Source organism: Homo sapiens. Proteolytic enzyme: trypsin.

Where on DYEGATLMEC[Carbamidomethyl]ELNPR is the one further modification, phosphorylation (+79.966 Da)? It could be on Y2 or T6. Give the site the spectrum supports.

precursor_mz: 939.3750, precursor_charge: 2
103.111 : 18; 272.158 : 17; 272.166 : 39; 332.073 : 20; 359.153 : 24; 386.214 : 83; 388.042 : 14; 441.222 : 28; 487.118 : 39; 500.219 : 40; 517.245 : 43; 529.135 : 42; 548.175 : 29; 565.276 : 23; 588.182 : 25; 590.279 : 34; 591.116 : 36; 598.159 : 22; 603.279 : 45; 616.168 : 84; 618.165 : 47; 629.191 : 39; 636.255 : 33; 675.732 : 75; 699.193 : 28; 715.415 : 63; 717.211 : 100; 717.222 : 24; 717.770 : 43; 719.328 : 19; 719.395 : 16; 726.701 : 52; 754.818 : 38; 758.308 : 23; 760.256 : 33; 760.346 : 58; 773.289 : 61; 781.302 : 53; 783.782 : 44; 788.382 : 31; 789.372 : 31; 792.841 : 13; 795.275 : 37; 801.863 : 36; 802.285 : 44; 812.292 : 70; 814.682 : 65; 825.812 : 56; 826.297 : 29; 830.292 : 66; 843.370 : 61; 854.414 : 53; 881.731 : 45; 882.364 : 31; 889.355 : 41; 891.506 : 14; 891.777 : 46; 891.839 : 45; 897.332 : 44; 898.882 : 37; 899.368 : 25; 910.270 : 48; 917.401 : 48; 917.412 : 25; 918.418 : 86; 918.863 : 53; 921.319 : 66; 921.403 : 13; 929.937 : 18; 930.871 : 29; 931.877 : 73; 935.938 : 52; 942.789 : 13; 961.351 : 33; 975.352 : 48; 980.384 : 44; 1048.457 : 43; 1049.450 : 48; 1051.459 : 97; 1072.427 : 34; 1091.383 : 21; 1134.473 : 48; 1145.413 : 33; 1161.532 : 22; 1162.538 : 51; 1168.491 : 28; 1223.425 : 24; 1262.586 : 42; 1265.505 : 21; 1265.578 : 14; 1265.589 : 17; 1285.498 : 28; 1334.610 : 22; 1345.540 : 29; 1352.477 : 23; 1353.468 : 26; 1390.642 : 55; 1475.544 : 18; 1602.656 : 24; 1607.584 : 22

Answer: Y2 (DY[Phospho]EGATLMEC[Carbamidomethyl]ELNPR). It is Y2, and not T6, that fits b5 at 616.168, y13(2+) at 760.346 and y12 at 1390.642.

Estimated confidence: 0.99
Interpreted peaks: 717.211: b6 | 616.168: b5 | 386.214: y3 | 812.292: b7-18 | 830.292: b7 | 760.346: y13(2+) | 1390.642: y12 | 1048.457: y8 | 1262.586: y10 | 788.382: y6 | 930.871: prec-17(2+) | 699.193: b6-18 | 917.412: y7 | 359.153: internal EGAT | 598.159: b5-18 | 1161.532: y9